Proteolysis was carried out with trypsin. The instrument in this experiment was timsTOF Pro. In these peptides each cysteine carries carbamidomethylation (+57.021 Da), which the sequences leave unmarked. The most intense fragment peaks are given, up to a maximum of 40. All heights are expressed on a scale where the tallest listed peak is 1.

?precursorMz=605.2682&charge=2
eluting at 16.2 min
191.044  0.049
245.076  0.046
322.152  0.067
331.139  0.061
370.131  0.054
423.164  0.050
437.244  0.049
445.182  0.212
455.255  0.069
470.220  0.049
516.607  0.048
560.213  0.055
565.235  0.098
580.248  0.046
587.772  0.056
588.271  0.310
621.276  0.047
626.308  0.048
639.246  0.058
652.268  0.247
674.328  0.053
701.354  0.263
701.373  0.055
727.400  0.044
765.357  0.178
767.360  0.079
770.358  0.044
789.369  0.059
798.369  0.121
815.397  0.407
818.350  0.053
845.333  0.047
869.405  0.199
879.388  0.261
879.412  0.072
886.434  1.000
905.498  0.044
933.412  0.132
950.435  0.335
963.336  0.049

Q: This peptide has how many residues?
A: The peptide is 10 residues long.

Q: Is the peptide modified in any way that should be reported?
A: Yes; oxidation on M9.

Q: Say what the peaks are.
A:
y2+: 322.152
b3+: 331.139
b4+: 445.182
y4+: 565.235
y5-CH4SO+: 588.271
y5+: 652.268
y6-CH4SO+: 701.354
y6+: 765.357
y7-CH4SO+: 815.397
y7+: 879.388
y8-CH4SO+: 886.434
y8-NH3+: 933.412
y8+: 950.435

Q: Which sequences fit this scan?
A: CVANLSENM[Oxidation]R
Certainty: 0.99
Alternatives: -